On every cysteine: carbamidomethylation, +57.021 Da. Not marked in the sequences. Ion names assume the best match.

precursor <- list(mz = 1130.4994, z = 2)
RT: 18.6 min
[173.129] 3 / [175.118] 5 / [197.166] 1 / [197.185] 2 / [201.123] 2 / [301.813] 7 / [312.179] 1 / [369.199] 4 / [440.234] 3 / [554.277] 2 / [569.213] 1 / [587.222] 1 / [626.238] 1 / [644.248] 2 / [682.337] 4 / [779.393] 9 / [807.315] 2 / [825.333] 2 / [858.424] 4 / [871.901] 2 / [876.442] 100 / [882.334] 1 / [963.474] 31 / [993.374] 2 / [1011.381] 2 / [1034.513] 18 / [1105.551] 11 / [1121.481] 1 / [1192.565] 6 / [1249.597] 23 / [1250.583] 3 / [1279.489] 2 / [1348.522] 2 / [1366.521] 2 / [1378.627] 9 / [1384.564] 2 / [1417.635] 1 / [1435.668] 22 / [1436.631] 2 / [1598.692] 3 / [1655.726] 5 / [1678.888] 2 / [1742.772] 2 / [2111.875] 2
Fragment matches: 876.442 (y9) | 963.474 (y10) | 1249.597 (y14) | 1435.668 (y16) | 1034.513 (y11) | 1105.551 (y12) | 779.393 (y8) | 1378.627 (y15) | 1192.565 (y13) | 1655.726 (y18) | 175.118 (y1) | 369.199 (y3) | 682.337 (y7) | 440.234 (y4) | 173.129 (a2) | 807.315 (b8-H2O) | 554.277 (y5) | 1742.772 (y19) | 825.333 (b8) | 1384.564 (b15) | 1011.381 (b10) | 1279.489 (b14-H2O) | 644.248 (b7-H2O) | 1366.521 (b15-H2O) | 201.123 (b2) | 993.374 (b10-H2O) | 871.901 (y19^2) | 1417.635 (y16-H2O) | 1121.481 (p-H2O^2) | 882.334 (b9) | 312.179 (y2) | 587.222 (b6-H2O)
Ranked matches:
1) TVDSDSGYGEGSAASPPGANAGHR 99%
Modifications: none
Elemental formula: C91H138N30O38
Calculated monoisotopic mass: 2258.9788 Da
Mass error: +2.4 ppm
Matched intensity: 91%
Bond coverage: 18 of 23
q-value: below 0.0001
Organism: Sordaria macrospora
Precursor neutral mass: 2258.984 Da
Residues the ladder does not order: T1-V2, D3-D5, G7-Y8, G18-A19

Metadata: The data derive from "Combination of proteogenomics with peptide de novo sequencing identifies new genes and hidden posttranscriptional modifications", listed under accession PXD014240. Origin (species): Sordaria macrospora. Conditions of this sample: strain: R19027 (wild type); genotype: wild type; genome: PRJNA391581; material: mycelium; time: 7 days; medium: BMM liquid medium; method: trypsin digestion, pH 8. The proteins were cleaved with trypsin.